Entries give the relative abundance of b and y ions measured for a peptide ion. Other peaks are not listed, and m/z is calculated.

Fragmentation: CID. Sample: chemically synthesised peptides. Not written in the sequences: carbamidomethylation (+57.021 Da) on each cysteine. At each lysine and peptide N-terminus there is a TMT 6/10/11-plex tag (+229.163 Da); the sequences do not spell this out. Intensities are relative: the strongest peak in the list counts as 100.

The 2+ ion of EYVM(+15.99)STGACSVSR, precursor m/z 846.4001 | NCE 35
262.151 4 y2+
359.213 70 b1+
361.219 6 y3+
448.251 11 y4+
522.276 88 b2+
536.232 1 y10++
608.282 14 y5+
621.345 100 b3+
667.297 1 y12++
679.319 10 y6+
736.341 40 y7+
768.380 31 b4+
837.388 17 y8+
855.412 9 b5+
924.420 54 y9+
956.460 15 b6+
1013.481 7 b7+
1071.456 36 y10+
1084.518 14 b8+
1170.524 18 y11+
1244.549 6 b9+
1331.581 5 b10+
1333.588 27 y12+
1430.649 5 b11+
1517.681 7 b12+

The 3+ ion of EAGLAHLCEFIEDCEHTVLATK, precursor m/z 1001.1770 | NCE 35
331.226 8 y4++
359.213 13 b1+
376.276 100 y1+
404.729 3 b6++
430.250 16 b2+
431.284 8 y6++
477.323 37 y2+
487.271 24 b3+
499.813 5 y7++
541.287 16 b8++
548.361 42 y3+
564.335 5 y8++
600.355 24 b4+
605.808 32 b9++
644.350 29 y9++
661.445 82 y4+
671.393 55 b5+
679.342 39 b10++
701.864 11 y10++
735.884 39 b11++
760.513 79 y5+
766.385 13 y11++
800.406 11 b12++
808.451 61 b6+
822.927 8 y12++
857.919 76 b13++
861.561 100 y6+
896.461 34 y13++
921.536 47 b7+
960.982 45 y14++
1040.998 39 y15++
1070.985 71 b16++
1081.566 8 b8+
1097.540 26 y16++
1121.509 53 b17++
1127.662 29 y8+
1166.069 45 y17++
1171.043 74 b18++
1201.588 18 y18++
1210.609 13 b9+
1227.585 76 b19++
1258.130 13 y19++
1263.104 58 b20++
1286.641 11 y20++
1287.693 34 y9+
1313.628 26 b21++
1322.159 16 y21++
1357.677 13 b10+
1402.720 13 y10+
1470.761 26 b11+
1531.762 24 y11+
1599.804 24 b12+
1644.846 5 y12+
1714.831 16 b13+

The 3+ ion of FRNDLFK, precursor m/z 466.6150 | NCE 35
262.176 1 y2++
267.173 3 b2++
324.195 2 b3++
376.276 12 y1+
377.239 3 b1+
381.708 100 b4++
438.250 11 b5++
511.785 4 b6++
523.344 14 y2+
636.428 36 y3+

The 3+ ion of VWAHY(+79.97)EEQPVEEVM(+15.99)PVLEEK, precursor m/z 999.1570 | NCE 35
329.239 3 b1+
376.276 19 y1+
472.287 4 y6++
483.725 3 b5++
505.318 10 y2+
515.318 4 b2+
545.804 6 y7++
548.247 3 b6++
586.355 6 b3+
595.339 2 y8++
612.768 5 b7++
634.361 14 y3+
659.860 2 y9++
676.797 37 b8++
723.414 6 b4+
724.381 4 y10++
725.324 7 b9++
747.445 17 y4+
774.858 18 b10++
822.442 21 y12++
839.379 27 b11++
846.513 7 y5+
886.471 11 y13++
903.901 75 b12++
943.566 100 y6+
950.992 23 y14++
953.435 61 b13++
966.444 50 b5+
1015.514 2 y15++
1026.952 76 b14++
1075.479 4 b15++
1090.602 38 y7+
1095.486 5 b6+
1125.013 16 b16++
1137.029 2 y16++
1181.555 10 b17++
1189.670 13 y8+
1205.558 2 y17++
1224.529 8 b7+
1241.077 1 y18++
1246.076 6 b18++
1310.598 8 b19++
1318.713 10 y9+
1334.116 1 y19++
1352.587 53 b8+
1447.755 6 y10+
1449.640 2 b9+
1546.824 1 y11+
1548.709 6 b10+
1643.876 4 y12+
1677.751 3 b11+
1806.794 2 b12+
1905.862 2 b13+

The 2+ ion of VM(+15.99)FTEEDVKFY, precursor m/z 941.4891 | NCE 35
329.239 11 b1+
686.407 22 y3+
777.373 56 y10++
785.476 100 y4+
850.952 67 b10++
900.503 56 y5+
1029.545 22 y6+
1097.502 56 b7+
1158.588 11 y7+
1196.571 11 b8+
1259.636 22 y8+
1406.704 11 y9+
1553.829 11 b9+